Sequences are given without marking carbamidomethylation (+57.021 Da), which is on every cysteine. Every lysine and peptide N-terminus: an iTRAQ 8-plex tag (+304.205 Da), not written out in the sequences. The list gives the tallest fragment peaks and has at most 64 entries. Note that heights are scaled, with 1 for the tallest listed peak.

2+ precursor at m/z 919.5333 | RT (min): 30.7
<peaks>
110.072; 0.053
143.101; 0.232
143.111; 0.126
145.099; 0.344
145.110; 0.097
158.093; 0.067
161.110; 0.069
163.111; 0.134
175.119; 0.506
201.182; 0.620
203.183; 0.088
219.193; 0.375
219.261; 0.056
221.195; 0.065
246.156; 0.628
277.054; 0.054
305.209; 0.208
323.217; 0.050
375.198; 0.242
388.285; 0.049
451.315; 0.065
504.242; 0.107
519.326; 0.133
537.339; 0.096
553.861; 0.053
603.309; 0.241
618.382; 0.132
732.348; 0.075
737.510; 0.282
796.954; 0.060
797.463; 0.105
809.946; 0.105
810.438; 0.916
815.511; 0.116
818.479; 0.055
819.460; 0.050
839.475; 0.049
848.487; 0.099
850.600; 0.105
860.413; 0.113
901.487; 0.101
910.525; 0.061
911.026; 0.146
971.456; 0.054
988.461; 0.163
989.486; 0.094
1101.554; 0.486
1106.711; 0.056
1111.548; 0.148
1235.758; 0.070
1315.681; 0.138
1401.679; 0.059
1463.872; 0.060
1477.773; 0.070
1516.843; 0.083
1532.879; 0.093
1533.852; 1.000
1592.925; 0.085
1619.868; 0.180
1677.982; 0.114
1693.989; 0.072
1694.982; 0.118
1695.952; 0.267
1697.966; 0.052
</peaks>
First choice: KLQQEVEEAR (very strong, 99%)
Modified residues: only the fixed ones
Elemental formula: C65[13C]14H136N22[15N]2O25
Monoisotopic mass: 1837.0519 Da
Precursor mass error: +0.1 ppm
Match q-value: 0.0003
Observed mass: 1837.052 Da
Stretches of unproven order: none
Assigned peaks:
y1-NH3 158.09
y1 175.12
y2 246.16
y3 375.20
y4 504.24
y5 603.31
b5 2+ 618.38
y6 732.35
b1 737.51
b8 2+ 796.95
b8 2+ M+1 797.46
b2 850.60
y7 860.41
precursor-H2O 2+ 910.53
precursor-NH3 2+ 911.03
y8-NH3 971.46
y8 988.46
y9 1101.55
b4 1106.71
b5 1235.76
b7 1463.87
b8 1592.93

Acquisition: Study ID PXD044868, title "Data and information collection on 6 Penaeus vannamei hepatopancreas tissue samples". The analysed material came from Penaeus vannamei. Experimental condition: material: hepatopancreas; treatment: white spot syndrome virus infection; time: 12 h post infection. Proteins were subjected to digestion with trypsin. These spectra were measured on Q Exactive HF.